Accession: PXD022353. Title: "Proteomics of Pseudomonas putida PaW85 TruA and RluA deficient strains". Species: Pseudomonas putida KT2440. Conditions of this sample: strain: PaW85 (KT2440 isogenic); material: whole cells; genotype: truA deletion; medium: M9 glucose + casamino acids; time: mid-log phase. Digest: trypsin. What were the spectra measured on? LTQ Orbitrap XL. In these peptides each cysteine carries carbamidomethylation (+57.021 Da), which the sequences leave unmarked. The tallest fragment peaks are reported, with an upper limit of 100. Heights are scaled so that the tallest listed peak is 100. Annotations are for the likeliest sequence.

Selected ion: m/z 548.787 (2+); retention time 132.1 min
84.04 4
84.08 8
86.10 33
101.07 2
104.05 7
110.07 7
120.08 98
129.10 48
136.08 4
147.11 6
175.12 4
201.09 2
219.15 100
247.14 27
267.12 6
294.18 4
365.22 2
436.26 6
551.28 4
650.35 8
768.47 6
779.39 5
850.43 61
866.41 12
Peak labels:
147.11 → y1 +K
294.18 → y2 +F
365.22 → y3 +A
436.26 → y4 +A
551.28 → y5 +D
650.35 → y6 +V
779.39 → y7 +E
850.43 → y8 +A
247.14 → b2 +FV
129.10 → y1-H2O
219.15 → a2
201.09 → AE internal
84.04 → E-H2O immonium
84.08 → K-NH3 immonium
120.08 → F immonium
Suggested sequence: FVAEVDAAFK (99%)
Calculated monoisotopic mass: 1095.5601 Da | Cleavages seen: 8 of 9 | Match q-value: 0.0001 | Species: Pseudomonas putida | Neutral mass: 1095.559 Da | Order taken from the database: F1-V2